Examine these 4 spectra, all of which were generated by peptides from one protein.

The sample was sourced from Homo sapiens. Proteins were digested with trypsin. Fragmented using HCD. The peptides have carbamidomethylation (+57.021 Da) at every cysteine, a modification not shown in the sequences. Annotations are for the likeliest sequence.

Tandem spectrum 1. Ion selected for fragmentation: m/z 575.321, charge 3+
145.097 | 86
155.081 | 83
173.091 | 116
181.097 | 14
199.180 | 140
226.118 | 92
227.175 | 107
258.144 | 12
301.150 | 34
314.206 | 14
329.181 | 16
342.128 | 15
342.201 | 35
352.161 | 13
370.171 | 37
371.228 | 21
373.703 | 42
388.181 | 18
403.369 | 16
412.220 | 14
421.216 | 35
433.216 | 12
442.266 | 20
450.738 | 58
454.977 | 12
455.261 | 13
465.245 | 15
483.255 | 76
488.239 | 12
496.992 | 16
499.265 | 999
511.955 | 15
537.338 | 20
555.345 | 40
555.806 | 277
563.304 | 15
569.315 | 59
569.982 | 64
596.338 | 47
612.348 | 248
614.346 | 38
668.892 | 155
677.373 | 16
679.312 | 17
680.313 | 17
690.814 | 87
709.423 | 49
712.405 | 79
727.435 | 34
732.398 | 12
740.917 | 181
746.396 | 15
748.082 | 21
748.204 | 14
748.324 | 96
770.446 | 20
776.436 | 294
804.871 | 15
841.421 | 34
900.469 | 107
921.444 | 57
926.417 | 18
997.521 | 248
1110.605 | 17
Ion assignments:
mz,ion
746.396,y7
373.703,y7²⁺
900.469,y9
450.738,y9²⁺
997.521,y10
499.265,y10²⁺
1110.605,y11
555.806,y11²⁺
612.348,y12²⁺
668.892,y13²⁺
712.405,y14²⁺
740.917,y15²⁺
776.436,y16²⁺
173.091,b2
301.150,b4
388.181,b5
614.346,b7
727.435,b8
732.398,y15-NH3²⁺
155.081,b2-H2O
226.118,b3-H2O
370.171,b5-H2O
483.255,b6-H2O
596.338,b7-H2O
709.423,b8-H2O
145.097,a2
569.315,precursor-H2O³⁺
199.180,int(LI-CO)
227.175,int(LI)
258.144,int(GSL)
314.206,int(SLI)
329.181,int(AGSL)
371.228,int(GSLI)
Best candidate: ATAGSLILPPGPGGTMKR - 99%

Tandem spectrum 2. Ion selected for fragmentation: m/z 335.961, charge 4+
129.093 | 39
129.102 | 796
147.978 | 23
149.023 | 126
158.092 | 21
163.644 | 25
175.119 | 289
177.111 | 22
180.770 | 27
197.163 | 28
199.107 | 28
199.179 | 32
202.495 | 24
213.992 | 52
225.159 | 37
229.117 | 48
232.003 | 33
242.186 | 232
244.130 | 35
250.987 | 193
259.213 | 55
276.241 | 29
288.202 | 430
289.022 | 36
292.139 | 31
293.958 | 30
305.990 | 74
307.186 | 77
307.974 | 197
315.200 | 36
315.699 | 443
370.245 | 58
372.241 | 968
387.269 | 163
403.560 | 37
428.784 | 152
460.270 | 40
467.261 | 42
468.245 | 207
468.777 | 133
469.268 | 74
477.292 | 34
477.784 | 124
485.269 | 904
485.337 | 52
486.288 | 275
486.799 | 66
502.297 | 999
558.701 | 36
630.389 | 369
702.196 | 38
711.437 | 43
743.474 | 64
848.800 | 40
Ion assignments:
mz,ion
175.119,y1
288.202,y2
387.269,y3
502.297,y4
630.389,y5
315.699,y5²⁺
743.474,y6
372.241,y6²⁺
428.784,y7²⁺
242.186,b2
370.245,b3
485.269,b4
711.437,b6
477.784,b8²⁺
158.092,y1-NH3
307.186,y5-NH3²⁺
477.292,y8-H2O²⁺
225.159,b2-NH3
177.111,b3-NH3²⁺
467.261,b4-H2O
468.245,b4-NH3
468.777,b8-H2O²⁺
469.268,b8-NH3²⁺
229.117,int(DL)
244.130,int(KD)
Best candidate: KLQDLIKDVLR - 99%

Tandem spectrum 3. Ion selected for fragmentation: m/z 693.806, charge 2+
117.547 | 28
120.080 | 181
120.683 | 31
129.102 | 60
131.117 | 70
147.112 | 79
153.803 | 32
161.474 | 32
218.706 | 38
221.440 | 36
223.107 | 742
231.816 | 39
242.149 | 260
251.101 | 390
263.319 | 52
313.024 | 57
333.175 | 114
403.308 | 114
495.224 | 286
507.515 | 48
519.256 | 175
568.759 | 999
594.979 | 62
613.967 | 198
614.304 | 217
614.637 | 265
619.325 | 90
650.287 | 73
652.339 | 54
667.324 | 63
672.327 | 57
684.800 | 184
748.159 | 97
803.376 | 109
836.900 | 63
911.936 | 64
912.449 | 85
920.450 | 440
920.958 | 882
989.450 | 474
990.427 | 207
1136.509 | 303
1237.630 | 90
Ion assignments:
mz,ion
147.112,y1
333.175,y3
519.256,y4
803.376,y6
989.450,y8
495.224,y8²⁺
1136.509,y9
568.759,y9²⁺
650.287,y10²⁺
251.101,b2
129.102,y1-H2O
223.107,a2
684.800,precursor-H2O²⁺
120.080,imm F
Best candidate: SYFGEHFWGEK - 99%

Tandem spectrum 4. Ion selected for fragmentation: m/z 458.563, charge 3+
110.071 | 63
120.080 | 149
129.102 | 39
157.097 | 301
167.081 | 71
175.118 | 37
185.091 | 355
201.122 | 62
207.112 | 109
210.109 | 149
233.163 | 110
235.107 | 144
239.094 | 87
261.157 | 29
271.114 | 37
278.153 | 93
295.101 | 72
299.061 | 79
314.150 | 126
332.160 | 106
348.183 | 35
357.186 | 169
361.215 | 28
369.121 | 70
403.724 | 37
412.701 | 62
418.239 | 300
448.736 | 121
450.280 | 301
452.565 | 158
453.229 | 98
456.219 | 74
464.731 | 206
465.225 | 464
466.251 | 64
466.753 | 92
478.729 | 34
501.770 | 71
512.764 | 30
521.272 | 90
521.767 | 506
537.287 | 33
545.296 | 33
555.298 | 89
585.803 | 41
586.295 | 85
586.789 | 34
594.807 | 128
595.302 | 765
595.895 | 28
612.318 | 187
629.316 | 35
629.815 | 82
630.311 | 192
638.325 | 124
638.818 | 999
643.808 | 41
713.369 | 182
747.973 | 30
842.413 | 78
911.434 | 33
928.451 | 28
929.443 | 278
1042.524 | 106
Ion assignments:
mz,ion
175.118,y1
361.215,y3
418.239,y4
555.298,y5
278.153,y5²⁺
612.318,y6
713.369,y7
357.186,y7²⁺
842.413,y8
929.443,y9
465.225,y9²⁺
1042.524,y10
521.767,y10²⁺
595.302,y11²⁺
638.818,y12²⁺
185.091,b2
332.160,b3
478.729,b9²⁺
537.287,y5-H2O
348.183,y7-H2O²⁺
412.701,y8-H2O²⁺
911.434,y9-H2O
456.219,y9-H2O²⁺
512.764,y10-H2O²⁺
586.295,y11-H2O²⁺
586.789,y11-NH3²⁺
629.815,y12-H2O²⁺
630.311,y12-NH3²⁺
167.081,b2-H2O
314.150,b3-H2O
157.097,a2
452.565,precursor-H2O³⁺
201.122,int(LS)
207.112,int(SF-CO)
233.163,int(FL-CO)
235.107,int(SF)
261.157,int(FL)
110.071,imm H
120.080,imm F
Best candidate: PSFLSQ[+0.9840]TGHGVSR - 99%

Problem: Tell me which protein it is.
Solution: F-BAR domain only protein 1 (FCHO1, O14526).

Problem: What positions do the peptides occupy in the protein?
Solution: SYFGEHFWGEK (2-12), KLQDLIKDVLR (91-101), ATAGSLILPPGPGGTMKR (382-399), PSFLSQTGHGVSR (601-613).

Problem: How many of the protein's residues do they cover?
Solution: The protein has 889 residues and they cover 53 of them (6%).